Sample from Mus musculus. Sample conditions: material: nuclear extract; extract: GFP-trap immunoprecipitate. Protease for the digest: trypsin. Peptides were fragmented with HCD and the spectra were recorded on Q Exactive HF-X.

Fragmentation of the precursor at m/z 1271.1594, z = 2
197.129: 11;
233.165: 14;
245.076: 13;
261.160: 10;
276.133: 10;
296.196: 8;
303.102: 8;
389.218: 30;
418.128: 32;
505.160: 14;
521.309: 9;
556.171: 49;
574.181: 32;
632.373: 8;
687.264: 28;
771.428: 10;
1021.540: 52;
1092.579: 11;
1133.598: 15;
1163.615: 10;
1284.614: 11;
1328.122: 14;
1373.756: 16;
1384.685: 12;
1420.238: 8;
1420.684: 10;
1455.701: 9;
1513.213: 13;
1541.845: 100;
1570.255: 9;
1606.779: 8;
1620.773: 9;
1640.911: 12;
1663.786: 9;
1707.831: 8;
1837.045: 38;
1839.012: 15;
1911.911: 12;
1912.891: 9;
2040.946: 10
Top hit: [Acetyl]-MEDSSLPVVPAPIAAPGPAPSATAPR
Match probability: 90%
Mods: acetylation on the N-terminus | Molecular formula: C112H181N29O36S | Calculated monoisotopic mass: 2540.2945 Da | Mass error: +3.8 ppm | Share of listed intensity explained: 57% | Protein match: Flt3-interacting zinc finger protein 1 (Fiz1, Q9WTJ4) | Protein positions: 1-26
Fragment matches:
| m/z | ion |
|---|---|
| 197.129 | int PV |
| 245.076 | int ED |
| 296.196 | int PVV |
| 303.102 | b2 |
| 418.128 | b3 |
| 505.160 | b4 |
| 521.309 | int PAPIAA |
| 574.181 | b5-H2O |
| 687.264 | b6-H2O |
| 771.428 | y17 2+ |
| 1021.540 | y11 |
| 1092.579 | y12 |
| 1163.615 | y13 |
| 1373.756 | y15 |
| 1541.845 | y17 |
| 1640.911 | y18 |
| 1837.045 | y20 |
Probable second peptide in the scan: LFQVSTLDAALSGNLSGVEGFTTQEDQEMLSRIEK, 3+, precursor 1271.97. Ions: b2 261.160, b3 389.218, y5 632.373, y9 1133.598, y13 1606.779, y14 1707.831, y16 1911.911, y17 2040.946